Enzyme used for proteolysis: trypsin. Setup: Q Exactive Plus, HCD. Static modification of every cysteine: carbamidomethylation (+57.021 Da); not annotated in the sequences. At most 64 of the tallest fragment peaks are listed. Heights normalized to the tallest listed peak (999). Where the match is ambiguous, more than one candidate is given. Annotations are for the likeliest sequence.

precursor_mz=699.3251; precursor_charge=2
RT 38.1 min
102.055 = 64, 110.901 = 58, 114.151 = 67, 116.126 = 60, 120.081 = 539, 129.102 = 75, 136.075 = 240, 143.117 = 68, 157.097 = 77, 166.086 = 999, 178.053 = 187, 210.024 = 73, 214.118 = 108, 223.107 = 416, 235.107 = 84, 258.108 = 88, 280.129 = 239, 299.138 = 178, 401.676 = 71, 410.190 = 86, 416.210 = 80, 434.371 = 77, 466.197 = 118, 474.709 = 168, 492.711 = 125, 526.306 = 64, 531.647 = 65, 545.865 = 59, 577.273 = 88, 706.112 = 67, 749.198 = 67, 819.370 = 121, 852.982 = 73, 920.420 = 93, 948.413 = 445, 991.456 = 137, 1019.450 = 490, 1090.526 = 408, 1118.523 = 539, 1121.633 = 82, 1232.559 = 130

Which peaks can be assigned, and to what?
102.055 [E immonium], 120.081 [F immonium], 129.102 [int(VG-CO)], 136.075 [Y immonium], 157.097 [int(VG)], 166.086 [y1], 214.118 [int(VGG)], 223.107 [y2], 258.108 [int(QE)], 280.129 [y3], 401.676 [b6-NH3^2], 410.190 [b6^2], 466.197 [b7-NH3^2], 474.709 [b7^2], 577.273 [b4], 819.370 [b6], 920.420 [a7], 948.413 [b7], 991.456 [a8], 1019.450 [b8], 1090.526 [a9], 1118.523 [b9], 1232.559 [b11]

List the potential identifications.
YRQENQEAVGGF (0.99)

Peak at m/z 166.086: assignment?
That's y1 at m/z 166.086, in other words the last residue (F), charge 1+.